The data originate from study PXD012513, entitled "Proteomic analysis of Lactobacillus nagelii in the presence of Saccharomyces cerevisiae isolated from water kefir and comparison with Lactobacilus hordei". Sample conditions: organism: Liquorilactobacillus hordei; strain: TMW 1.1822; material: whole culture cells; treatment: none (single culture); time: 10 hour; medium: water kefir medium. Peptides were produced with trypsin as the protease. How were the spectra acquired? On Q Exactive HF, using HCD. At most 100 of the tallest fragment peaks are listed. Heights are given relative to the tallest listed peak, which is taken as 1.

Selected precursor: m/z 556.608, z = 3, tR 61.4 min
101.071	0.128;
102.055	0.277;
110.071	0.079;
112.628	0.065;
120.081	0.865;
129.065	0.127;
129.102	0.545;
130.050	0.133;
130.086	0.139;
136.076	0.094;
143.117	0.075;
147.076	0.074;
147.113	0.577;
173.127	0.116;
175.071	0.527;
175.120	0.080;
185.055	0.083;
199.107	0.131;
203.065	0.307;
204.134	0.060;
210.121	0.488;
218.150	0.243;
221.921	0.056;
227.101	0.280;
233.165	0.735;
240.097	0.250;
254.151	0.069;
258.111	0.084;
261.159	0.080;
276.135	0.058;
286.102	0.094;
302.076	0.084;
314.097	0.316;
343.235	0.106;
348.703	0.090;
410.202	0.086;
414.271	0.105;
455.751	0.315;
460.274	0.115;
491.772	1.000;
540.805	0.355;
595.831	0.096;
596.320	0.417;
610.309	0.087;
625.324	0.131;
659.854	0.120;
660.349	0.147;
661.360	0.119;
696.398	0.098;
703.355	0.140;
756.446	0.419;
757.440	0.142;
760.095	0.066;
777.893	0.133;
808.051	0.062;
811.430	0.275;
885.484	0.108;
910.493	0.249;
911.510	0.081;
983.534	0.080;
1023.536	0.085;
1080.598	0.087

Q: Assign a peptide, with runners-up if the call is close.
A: DSEQQGIVDHVELAK
Reliability: highly likely

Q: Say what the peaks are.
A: Imm-Q = 101.07, Imm-E = 102.06, Imm-H = 110.07, y1-18 = 129.10, y1-17 = 130.09, y1 = 147.11, a2 = 175.07, b2-18 = 185.06, b2 = 203.07, y2 = 218.15, b3-18 = 314.10, y6^2 = 348.70, y8^2 = 455.75, y4 = 460.27, y10^2 = 540.81, y11-18^2 = 595.83, y11-17^2 = 596.32, y12-18^2 = 659.85, y12-17^2 = 660.35, y6 = 696.40, y7 = 811.43, y8 = 910.49, y10 = 1080.60

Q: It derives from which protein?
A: Coenzyme A biosynthesis bifunctional protein CoaBC (coaBC, A0A3Q8CDN5, Liquorilactobacillus hordei), residues 62 to 76.

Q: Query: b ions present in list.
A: b2.

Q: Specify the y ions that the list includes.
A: y1, y2, y4, y6, y7, y8 and y10.